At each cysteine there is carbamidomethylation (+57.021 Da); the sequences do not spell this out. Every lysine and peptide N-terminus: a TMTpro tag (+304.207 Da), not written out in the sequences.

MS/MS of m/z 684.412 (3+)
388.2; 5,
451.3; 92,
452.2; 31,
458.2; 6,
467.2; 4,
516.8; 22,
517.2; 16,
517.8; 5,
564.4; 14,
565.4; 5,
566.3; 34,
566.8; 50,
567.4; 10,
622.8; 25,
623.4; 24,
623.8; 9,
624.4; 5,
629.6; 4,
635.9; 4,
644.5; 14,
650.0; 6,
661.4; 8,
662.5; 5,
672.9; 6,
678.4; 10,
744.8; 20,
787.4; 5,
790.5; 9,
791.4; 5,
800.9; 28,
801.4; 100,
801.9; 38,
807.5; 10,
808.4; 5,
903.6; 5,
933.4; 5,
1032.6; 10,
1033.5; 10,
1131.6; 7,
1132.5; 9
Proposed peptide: VVDDSIVVLENIK
Match probability: 0.99
Mods: only the fixed ones | Calculated mass: 2050.2171 Da | Explained intensity: 65% | Bond coverage: 7 of 12 | Measured neutral mass: 2050.214 Da
Identified fragments:
388.2; 5 [unassigned],
451.3; 92 [y1],
452.2; 31 [y1 isotope],
458.2; 6 [b6-H2O 2+],
467.2; 4 [b6 2+],
516.8; 22 [b7 2+],
517.2; 16 [unassigned],
517.8; 5 [unassigned],
564.4; 14 [y2],
565.4; 5 [y2 isotope],
566.3; 34 [unassigned],
566.8; 50 [b8 2+],
567.4; 10 [unassigned],
622.8; 25 [b9 2+],
623.4; 24 [unassigned],
623.8; 9 [unassigned],
624.4; 5 [unassigned],
629.6; 4 [unassigned],
635.9; 4 [unassigned],
644.5; 14 [unassigned],
650.0; 6 [unassigned],
661.4; 8 [y3-NH3],
662.5; 5 [unassigned],
672.9; 6 [unassigned],
678.4; 10 [y3],
744.8; 20 [b11 2+],
787.4; 5 [unassigned],
790.5; 9 [y4-NH3],
791.4; 5 [y4-NH3 isotope],
800.9; 28 [unassigned],
801.4; 100 [b12 2+],
801.9; 38 [unassigned],
807.5; 10 [y4],
808.4; 5 [y4 isotope],
903.6; 5 [y5-NH3],
933.4; 5 [b6],
1032.6; 10 [b7],
1033.5; 10 [unassigned],
1131.6; 7 [b8],
1132.5; 9 [unassigned]

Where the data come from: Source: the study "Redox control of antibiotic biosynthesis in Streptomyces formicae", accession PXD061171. Sample organism: Streptomyces formicae. Conditions of this sample: material: whole-cell biomass; medium: SFM agar; time: 5 days growth. Proteolysis: trypsin. MS2 spectra: CID, acquired on Orbitrap Eclipse. Fragments were measured at unit resolution, so match them within 0.5 m/z.